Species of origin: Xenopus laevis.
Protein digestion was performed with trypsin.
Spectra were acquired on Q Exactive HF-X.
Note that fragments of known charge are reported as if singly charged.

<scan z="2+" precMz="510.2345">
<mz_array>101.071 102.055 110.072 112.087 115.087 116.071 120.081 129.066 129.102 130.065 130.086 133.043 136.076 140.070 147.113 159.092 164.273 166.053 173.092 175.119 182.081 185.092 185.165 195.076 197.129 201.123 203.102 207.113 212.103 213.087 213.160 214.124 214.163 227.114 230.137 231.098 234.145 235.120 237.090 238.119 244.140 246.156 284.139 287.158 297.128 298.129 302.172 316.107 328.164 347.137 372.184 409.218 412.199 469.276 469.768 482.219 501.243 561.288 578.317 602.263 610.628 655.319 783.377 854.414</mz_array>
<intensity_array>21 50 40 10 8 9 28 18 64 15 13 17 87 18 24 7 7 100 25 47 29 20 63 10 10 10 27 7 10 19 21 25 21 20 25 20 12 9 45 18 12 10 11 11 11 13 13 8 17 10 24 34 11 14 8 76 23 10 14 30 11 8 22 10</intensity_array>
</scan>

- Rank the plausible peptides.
  1) KGDAPWQAM(ox) 99%

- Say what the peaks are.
  166.05 = y1, 102.06 = y1-CH4SO, 237.09 = y2, 173.09 = y2-CH4SO, 372.18 = b4, 783.38 = b7, 101.07 = Imm-Q, 328.16 = b6^2, 347.14 = y3-H2O, 854.41 = b8, 655.32 = b6, 159.09 = Imm-W

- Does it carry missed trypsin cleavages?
  Yes, 1: after K1.

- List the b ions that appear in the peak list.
  b4, b6, b7 and b8.